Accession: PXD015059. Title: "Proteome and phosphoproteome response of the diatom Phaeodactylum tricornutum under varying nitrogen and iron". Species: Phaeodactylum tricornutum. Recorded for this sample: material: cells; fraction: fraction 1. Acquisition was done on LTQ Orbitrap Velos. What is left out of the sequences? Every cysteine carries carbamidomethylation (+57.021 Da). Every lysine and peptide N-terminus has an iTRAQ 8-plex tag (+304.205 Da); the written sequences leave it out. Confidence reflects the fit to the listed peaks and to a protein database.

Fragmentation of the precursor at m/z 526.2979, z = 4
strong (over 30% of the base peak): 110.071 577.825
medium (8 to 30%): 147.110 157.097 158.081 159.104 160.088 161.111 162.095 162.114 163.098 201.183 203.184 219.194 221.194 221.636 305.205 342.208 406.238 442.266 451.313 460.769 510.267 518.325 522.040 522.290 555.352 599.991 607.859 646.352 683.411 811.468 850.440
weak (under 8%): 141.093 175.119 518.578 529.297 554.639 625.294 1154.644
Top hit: HLQQHPKDFSTR
How sure: 99%
Other candidates: n/a
Formula: C79[13C]14H148N28[15N]2O25
Monoisotopic mass: 2101.1642 Da
Precursor error: -0.8 ppm
Share of listed intensity explained: 55%
Backbone bonds with an ion: 9 of 11
Order not shown by the fragments: F9-T11
Peak assignments: 110.071: immonium H; 175.119: y1; 221.636: b1^2; 305.205: intact tag; 342.208: b3^2; 406.238: b4^2; 442.266: b1; 510.267: y4; 522.040: p-NH3^4; 522.290: p-NH3^4 M+1; 529.297: y6^2; 555.352: b2; 577.825: y7^2; 625.294: y5; 646.352: y8^2; 683.411: b3; 811.468: b4; 1154.644: y7